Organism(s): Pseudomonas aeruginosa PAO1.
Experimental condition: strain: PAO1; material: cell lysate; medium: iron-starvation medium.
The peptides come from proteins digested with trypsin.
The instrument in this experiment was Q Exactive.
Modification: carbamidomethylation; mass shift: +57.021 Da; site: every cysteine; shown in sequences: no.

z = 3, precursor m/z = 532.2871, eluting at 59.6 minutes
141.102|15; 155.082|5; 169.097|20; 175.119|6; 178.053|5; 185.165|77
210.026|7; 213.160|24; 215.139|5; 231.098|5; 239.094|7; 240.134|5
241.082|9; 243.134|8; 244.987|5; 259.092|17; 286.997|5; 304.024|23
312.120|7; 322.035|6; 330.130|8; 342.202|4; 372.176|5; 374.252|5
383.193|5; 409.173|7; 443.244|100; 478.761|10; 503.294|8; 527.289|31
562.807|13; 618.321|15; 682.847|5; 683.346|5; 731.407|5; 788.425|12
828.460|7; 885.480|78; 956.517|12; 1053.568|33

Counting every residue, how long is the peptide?
15 residues.

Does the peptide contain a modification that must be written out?
None to report.

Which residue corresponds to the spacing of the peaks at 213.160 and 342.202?
The gap equals 129.042 and corresponds to glutamate (E), which has a residue mass of 129.043.

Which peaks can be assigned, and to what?
175.119 -> y1 +R | 374.252 -> y3 +KA | 503.294 -> y4 +E | 618.321 -> y5 +D | 731.407 -> y6 +I | 788.425 -> y7 +G | 885.480 -> y8 +P | 443.244 -> y8++ | 956.517 -> y9 +A | 478.761 -> y9++ | 1053.568 -> y10 +P | 527.289 -> y10++ | 562.807 -> y11++ +A | 213.160 -> b2 +VI | 342.202 -> b3 +E | 682.847 -> y13-H2O++ | 185.165 -> a2 | 141.102 -> AP-CO internal | 155.082 -> PG internal | 169.097 -> AP internal | 215.139 -> IE-CO internal | 231.098 -> EE-CO internal | 240.134 -> APA internal | 241.082 -> EE-H2O internal | 243.134 -> IE internal | 259.092 -> EE internal | 312.120 -> EEA-H2O internal | 330.130 -> EEA internal | 372.176 -> IEE internal | 383.193 -> PGID internal | 683.346 -> y13-H2O++ iso1

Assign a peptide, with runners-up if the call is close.
VIEEAPAPGIDEKAR
Probability: 0.99

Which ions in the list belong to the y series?
y1, y3, y4, y5, y6, y7, y8, y9, y10 and y11.

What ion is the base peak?
m/z 443.244 represents y8++, namely the last 8 residues (PGIDEKAR), charge 2+.

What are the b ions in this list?
b2 and b3.